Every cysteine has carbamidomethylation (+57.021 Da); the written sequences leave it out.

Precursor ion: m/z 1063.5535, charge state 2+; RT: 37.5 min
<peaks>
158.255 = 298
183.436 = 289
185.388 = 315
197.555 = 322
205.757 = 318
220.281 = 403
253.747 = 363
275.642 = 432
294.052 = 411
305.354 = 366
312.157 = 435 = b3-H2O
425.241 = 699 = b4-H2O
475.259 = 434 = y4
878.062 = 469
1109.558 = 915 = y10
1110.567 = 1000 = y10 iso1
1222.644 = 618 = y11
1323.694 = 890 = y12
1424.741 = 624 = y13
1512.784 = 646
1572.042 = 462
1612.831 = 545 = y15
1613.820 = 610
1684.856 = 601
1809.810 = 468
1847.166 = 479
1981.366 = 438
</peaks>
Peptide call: EVTLATSTTLGSYLVDKDGR, probability 90%
Chemical formula: C91H152N24O34 | Error: +1.0 ppm | Share of listed intensity explained: 44% | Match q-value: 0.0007 | Protein: Lipoprotein with Yx(FWY)xxD motif (Fjoh_0163, A5FNL6) | Residues whose order the peaks leave open: E1-A5, T6-S7, G11-D16, K17-R20

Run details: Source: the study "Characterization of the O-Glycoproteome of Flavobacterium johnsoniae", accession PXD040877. This one is from Flavobacterium johnsoniae UW101. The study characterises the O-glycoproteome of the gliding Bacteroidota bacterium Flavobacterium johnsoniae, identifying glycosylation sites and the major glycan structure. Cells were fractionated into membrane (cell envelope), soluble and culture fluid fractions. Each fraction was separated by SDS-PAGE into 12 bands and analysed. Experimental condition: strain: UW101; extract: SDS-PAGE gel bands, trypsin digest. The digestion used trypsin. Instrument for these spectra: Orbitrap Fusion Lumos.